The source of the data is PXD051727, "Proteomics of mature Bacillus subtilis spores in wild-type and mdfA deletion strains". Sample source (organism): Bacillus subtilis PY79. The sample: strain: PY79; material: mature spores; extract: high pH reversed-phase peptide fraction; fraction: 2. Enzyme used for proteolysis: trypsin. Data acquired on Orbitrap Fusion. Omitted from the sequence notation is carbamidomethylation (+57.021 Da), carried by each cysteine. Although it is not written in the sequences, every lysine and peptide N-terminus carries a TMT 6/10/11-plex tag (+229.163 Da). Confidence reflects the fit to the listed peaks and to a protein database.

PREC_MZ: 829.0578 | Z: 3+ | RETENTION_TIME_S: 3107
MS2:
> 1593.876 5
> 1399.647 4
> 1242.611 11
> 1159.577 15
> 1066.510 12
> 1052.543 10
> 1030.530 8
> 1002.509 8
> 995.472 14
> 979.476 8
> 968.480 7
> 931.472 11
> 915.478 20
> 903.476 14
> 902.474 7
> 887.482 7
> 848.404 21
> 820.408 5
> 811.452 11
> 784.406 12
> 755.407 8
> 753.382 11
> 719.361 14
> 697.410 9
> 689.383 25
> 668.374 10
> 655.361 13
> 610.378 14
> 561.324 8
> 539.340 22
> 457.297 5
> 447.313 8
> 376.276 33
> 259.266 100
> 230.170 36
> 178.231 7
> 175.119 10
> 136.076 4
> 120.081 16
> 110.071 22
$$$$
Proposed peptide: LNM[+15.9949]DEFAM[+15.9949]GSSTENSAYK (99%)
Calculated monoisotopic mass: 2484.1554 Da
Precursor error: -1.6 ppm
Bonds covered: 10 of 17
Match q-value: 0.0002
Species: Bacillus subtilis
Peaks accounted for:
  120.081 imm F
  136.076 imm Y
  230.170 tag ion
  376.276 y1
  457.297 b2
  539.340 y2
  610.378 y3
  655.361 b4-CH4SO
  697.410 y4
  719.361 b4
  784.406 b5-CH4SO
  811.452 y5
  820.408 a5
  848.404 b5
  931.472 b6-CH4SO
  995.472 b6
  1002.509 b7-CH4SO
  1066.510 b7